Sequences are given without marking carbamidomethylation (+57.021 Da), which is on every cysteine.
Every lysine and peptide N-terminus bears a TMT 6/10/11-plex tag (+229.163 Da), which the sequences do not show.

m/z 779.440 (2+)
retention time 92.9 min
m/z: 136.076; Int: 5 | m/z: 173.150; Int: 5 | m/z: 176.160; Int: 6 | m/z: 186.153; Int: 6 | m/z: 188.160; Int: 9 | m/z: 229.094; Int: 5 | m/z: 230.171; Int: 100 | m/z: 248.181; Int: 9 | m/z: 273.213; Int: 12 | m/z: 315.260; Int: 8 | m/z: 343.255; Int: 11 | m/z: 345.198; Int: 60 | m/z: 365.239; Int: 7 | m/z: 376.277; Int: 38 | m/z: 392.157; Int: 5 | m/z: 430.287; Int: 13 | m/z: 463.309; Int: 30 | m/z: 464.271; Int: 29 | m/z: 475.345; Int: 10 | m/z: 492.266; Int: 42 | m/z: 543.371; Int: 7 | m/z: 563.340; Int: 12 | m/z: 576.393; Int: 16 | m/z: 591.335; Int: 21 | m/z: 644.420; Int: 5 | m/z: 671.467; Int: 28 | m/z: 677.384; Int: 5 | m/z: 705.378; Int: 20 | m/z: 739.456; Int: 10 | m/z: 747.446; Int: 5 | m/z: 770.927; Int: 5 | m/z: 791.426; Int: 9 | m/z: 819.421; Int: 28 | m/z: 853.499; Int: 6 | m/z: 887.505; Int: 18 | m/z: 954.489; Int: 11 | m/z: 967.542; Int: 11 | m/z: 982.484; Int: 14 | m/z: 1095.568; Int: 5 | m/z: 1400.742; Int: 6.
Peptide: DFVNNYLSK
Estimated probability: 0.99
Alternative assignments: none
Modifications: only the fixed ones | Formula: C66[13C]8H114N14[15N]2O20 | Cleavages seen: 8 of 8 | Observed mass: 1556.865 Da | Order taken from the database: none
Annotated peaks: Y immonium 136.076, NN internal 229.094, tag ion 230.171, b1 345.198, y1 376.277, NNY internal 392.157, y2 463.309, a2 464.271, b2 492.266, a3 563.340, y3 576.393, b3 591.335, a4 677.384, b4 705.378, y4 739.456, prec-NH3 2+ 770.927, a5 791.426, b5 819.421, y5 853.499, a6 954.489, y6 967.542, b6 982.484, b7 1095.568
Further peaks fit a co-eluting peptide: LSLTQDPVVK/2 at m/z 779.49, with b2 430.287, y2 475.345, b3 543.371, b4 644.420, y4 671.467, b6 887.505

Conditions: Organism of origin: Mus musculus. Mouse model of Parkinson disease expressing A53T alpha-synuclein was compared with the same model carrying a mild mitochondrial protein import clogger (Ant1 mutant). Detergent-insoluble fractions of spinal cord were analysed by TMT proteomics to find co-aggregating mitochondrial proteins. Protease: trypsin. These spectra were measured on Orbitrap Fusion Lumos.